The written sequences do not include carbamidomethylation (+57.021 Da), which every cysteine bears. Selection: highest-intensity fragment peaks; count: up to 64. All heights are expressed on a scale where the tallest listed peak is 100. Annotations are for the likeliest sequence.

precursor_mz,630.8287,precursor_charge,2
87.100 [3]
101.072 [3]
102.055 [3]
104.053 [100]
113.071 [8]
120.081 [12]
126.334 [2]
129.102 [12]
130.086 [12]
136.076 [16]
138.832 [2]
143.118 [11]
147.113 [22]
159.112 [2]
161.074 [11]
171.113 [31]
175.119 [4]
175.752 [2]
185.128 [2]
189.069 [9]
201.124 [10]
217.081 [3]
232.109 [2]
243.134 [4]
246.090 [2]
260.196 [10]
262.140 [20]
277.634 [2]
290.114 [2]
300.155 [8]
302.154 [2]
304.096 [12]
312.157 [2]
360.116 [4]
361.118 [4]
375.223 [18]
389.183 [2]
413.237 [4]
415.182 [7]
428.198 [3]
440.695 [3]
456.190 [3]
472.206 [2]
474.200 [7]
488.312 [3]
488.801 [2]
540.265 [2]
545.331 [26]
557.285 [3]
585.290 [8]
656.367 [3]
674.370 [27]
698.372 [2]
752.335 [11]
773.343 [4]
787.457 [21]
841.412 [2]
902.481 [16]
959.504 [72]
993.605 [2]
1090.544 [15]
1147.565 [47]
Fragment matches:
- 147.113: y1 +K
- 262.140: y2 +D
- 375.223: y3 +I
- 488.312: y4 +L
- 545.331: y5 +G
- 674.370: y6 +E
- 787.457: y7 +I
- 902.481: y8 +D
- 959.504: y9 +G
- 1090.544: y10 +M
- 1147.565: y11 +G
- 171.113: b2 +LG
- 302.154: b3 +M
- 474.200: b5 +GD
- 773.343: b8 +IEG
- 129.102: y1-H2O
- 130.086: y1-NH3
- 656.367: y6-H2O
- 456.190: b5-H2O
- 143.118: a2
- 161.074: int GM-CO
- 189.069: int GM
- 243.134: int IE
- 246.090: int GMG
- 300.155: int IEG
- 304.096: int MGD
- 361.118: int GMGD
- 413.237: int IEGL
- 415.182: int GDIE
- 102.055: Imm-E
- 104.053: Imm-M
Candidates, best first:
1) LGMGDIEGLIDK, very high, 99%
Modified residues: none | Chemical formula: C54H93N13O19S | Mass error: -0.2 ppm | Matched intensity: 80% | Backbone bonds with an ion: 11 of 11 | Protein match: Signal recognition particle subunit SRP54 (SRP54, P61011) | Protein positions: 295-306 | Species: Homo sapiens | Precursor neutral mass: 1259.643 Da

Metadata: Biological source: Homo sapiens. Sample details: run type: fraction series; strain: Hep3B; material: cells; health: hepatocellular carcinoma; method: Q Exactive, data-dependent LC-MS/MS; fraction: fraction 5. Fragmentation method: HCD.